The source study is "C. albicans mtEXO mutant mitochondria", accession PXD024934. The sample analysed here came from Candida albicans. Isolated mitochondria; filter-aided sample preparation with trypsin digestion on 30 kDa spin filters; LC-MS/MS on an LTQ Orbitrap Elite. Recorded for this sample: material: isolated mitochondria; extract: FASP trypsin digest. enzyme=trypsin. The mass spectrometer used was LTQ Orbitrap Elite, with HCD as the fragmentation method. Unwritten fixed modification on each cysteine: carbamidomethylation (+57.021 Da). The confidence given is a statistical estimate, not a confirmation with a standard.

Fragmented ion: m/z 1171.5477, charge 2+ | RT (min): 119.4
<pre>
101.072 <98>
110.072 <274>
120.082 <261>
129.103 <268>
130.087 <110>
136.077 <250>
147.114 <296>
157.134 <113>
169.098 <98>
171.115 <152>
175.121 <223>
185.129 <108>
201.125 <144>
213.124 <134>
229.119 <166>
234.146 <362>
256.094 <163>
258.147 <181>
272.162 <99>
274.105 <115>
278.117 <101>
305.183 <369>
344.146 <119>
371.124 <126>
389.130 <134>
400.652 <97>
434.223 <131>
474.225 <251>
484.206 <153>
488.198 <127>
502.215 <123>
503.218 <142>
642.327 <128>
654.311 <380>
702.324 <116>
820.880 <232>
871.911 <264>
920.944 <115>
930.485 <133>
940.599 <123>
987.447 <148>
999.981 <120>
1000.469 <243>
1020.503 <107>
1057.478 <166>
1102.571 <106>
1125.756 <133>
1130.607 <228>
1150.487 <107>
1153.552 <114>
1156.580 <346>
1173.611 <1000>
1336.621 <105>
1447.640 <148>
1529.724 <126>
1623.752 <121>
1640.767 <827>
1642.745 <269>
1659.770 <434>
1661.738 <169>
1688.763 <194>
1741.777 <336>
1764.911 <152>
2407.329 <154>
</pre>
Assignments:
147.114 y1
234.146 y2
305.183 y3
434.223 y4
654.311 y6
1640.767 y15
820.880 y15++
1741.777 y16
920.944 y17++
999.981 y19++
1057.478 y20++
229.119 b2
344.146 b3
502.215 b5
702.324 b7
1688.763 b16
129.103 y1-H2O
130.087 y1-NH3
1623.752 y15-NH3
484.206 b5-H2O
201.125 a2
256.094 internal DSA-H2O
258.147 internal SAV
272.162 internal AVT
274.105 internal DSA
389.130 internal DDSA
136.077 imm(Y)
Candidate: LDDSAVTPGETRPAYDGYEASK (highly likely)
Modifications: none
Chemical formula: C100H152N26O39
Calculated monoisotopic mass: 2341.0710 Da
Intensity explained: 45%
Source protein: Lipid-binding protein (PIL1, A0A1D8PDD1)
Position in protein: 227-248
Species: Candida albicans
Peptide ends: one end was not made by the enzyme
Order taken from the database: L1-D2, S4-A5, P8-D16, G17-Y18